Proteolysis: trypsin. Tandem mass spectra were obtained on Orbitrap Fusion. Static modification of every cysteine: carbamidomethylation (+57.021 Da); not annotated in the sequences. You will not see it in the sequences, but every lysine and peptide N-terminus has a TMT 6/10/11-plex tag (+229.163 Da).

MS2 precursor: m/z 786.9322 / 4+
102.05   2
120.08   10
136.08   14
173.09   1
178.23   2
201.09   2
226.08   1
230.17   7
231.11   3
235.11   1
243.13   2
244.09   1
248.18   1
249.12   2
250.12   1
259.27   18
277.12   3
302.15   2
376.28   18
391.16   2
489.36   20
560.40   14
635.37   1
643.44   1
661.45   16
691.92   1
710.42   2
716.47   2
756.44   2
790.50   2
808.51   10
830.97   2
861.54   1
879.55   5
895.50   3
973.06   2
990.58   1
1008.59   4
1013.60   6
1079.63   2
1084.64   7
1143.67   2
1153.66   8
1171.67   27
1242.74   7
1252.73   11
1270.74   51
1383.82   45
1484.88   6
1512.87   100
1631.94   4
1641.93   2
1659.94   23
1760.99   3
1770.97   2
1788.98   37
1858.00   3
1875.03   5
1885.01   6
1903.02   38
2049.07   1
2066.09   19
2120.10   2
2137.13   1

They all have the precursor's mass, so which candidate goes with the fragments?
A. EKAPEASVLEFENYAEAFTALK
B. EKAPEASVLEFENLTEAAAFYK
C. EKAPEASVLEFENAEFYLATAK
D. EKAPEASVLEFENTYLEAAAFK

EKAPEASVLEFENYAEAFTALK, labeled A.

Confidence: confident
Peak identities:
mz,ion
102.05,immonium E
120.08,immonium F
136.08,immonium Y
173.09,int TA
201.09,int EA
226.08,int EN-H2O
230.17,whole tag
231.11,int FT-H2O
235.11,int YA
243.13,int LE
244.09,int EN
249.12,int FT
277.12,int EF
376.28,y1
391.16,int FEN
489.36,y2
560.40,y3
643.44,y4-H2O
661.45,y4
716.47,b2
790.50,y5-H2O
808.51,y5
861.54,y6-H2O
879.55,y6
990.58,y7-H2O
1008.59,y7
1013.60,b5
1079.63,y8
1084.64,b6
1143.67,a7
1153.66,b7-H2O
1171.67,b7
1242.74,a8
1252.73,b8-H2O
1270.74,b8
1383.82,b9
1484.88,a10
1512.87,b10
1631.94,a11
1641.93,b11-H2O
1659.94,b11
1760.99,a12
1770.97,b12-H2O
1788.98,b12
1875.03,a13
1885.01,b13-H2O
1903.02,b13
2049.07,b14-NH3
2066.09,b14
2120.10,b15-NH3
2137.13,b15